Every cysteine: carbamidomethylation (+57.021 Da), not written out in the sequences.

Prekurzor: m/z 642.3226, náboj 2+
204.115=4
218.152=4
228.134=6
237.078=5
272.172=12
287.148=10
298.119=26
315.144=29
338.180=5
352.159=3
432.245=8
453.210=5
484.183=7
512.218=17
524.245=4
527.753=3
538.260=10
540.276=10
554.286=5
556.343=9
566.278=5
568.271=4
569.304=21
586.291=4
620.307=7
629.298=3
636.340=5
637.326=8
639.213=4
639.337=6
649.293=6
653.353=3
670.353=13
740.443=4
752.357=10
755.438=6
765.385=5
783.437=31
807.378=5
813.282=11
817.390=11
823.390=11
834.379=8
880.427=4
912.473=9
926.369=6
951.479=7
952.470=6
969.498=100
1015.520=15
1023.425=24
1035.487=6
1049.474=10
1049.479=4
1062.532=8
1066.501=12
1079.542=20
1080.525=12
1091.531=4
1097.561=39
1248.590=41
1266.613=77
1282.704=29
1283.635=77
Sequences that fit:
1) WQGELTHVDAK | confident
Molecular formula: C57H86N16O18; Error: +0.0 ppm; Matched intensity: 53%; Taxon: Caulobacter vibrioides; Observed mass: 1282.631 Da
Assigned peaks:
218.152 → y2
432.245 → y4
569.304 → y5
670.353 → y6
783.437 → y7
912.473 → y8
969.498 → y9
1097.561 → y10
315.144 → b2
951.479 → b8
1066.501 → b9
952.470 → y9-NH3
1079.542 → y10-H2O
1080.525 → y10-NH3
540.276 → y10-H2O++
298.119 → b2-NH3
484.183 → b4-NH3
834.379 → b7-H2O
1049.474 → b9-NH3
287.148 → a2
1283.635 → parent
338.180 → internal THV
352.159 → internal HVD
453.210 → internal THVD

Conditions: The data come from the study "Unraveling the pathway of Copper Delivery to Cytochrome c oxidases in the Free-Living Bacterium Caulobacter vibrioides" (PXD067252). Material from Caulobacter vibrioides NA1000 was analysed. The peptides come from proteins digested with trypsin. The data come from timsTOF Pro.